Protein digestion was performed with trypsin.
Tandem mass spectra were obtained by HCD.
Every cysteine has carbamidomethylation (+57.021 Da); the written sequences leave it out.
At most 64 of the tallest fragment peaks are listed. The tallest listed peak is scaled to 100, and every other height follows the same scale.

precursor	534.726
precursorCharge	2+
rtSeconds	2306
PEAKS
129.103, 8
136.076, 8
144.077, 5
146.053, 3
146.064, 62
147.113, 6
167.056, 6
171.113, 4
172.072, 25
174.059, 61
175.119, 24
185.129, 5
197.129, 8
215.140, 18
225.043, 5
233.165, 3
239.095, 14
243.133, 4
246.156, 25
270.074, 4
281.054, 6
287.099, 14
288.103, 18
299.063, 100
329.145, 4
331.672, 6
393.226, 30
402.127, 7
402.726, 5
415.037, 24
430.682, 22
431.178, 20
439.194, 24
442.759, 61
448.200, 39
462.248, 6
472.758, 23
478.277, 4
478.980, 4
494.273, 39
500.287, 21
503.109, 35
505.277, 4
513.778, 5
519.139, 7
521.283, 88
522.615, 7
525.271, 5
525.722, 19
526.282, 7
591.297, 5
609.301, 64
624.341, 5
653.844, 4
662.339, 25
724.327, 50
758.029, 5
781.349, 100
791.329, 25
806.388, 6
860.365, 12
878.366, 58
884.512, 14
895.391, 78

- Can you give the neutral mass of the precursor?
  1067.437 Da, which is the difference m/z − 1.00728 multiplied by 2.

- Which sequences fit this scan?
  (ac)-MNGDDTFAR
Estimated probability: 0.99

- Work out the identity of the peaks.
  781.349 = y7, 895.391 = y8, 609.301 = y5, 146.064 = a1, 174.059 = b1, 878.366 = y8-NH3, 724.327 = y6, 448.200 = y8 2+, 494.273 = y4, 393.226 = y3, 172.072 = int(NG), 246.156 = y2, 175.119 = y1, 439.194 = y8-H2O 2+, 525.722 = prec-H2O 2+, 288.103 = b2, 287.099 = int(NGD), 402.127 = int(NGDD), 144.077 = int(NG-CO)

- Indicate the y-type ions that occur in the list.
  y1, y2, y3, y4, y5, y6, y7 and y8.

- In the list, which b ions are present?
  b1 and b2.

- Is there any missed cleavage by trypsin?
  Missed cleavages: none.